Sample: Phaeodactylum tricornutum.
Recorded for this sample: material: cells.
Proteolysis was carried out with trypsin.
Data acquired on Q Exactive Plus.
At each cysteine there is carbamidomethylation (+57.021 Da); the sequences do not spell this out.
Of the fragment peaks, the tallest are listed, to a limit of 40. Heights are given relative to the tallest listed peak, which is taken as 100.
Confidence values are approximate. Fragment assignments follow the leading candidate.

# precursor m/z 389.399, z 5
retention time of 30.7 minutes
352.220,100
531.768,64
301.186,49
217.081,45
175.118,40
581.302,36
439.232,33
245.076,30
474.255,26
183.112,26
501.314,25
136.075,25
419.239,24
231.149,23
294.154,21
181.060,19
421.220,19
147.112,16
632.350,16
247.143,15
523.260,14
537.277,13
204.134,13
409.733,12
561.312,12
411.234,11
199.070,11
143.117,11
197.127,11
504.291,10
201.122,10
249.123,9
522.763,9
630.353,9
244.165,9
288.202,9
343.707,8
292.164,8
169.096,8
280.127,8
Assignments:
352.220	y5^2
531.768	y8^2
217.081	int(DE-CO)
175.118	y1
581.302	y9^2
439.232	b3
245.076	int(DE)
474.255	y7^2
136.075	immonium Y
419.239	y3
421.220	b3-H2O
247.143	int(FV)
409.733	y6^2
411.234	a3
522.763	y8-H2O^2
343.707	y5-NH3^2
292.164	b2
Peptide: KYFVDEVDEDKRPFR
Est. probability: 0.99
Close rivals: none
PTMs: none; Share of listed intensity explained: 59%; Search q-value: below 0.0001; Protein: Large ribosomal subunit protein uL18 C-terminal eukaryotes domain-containing protein (PTTT1_LOCUS2792, A0A8J9RYD6); Taxon: Phaeodactylum tricornutum; Precursor neutral mass: 1941.959 Da; Residues the ladder does not order: K1-Y2, V4-E6, K11-R12, P13-F14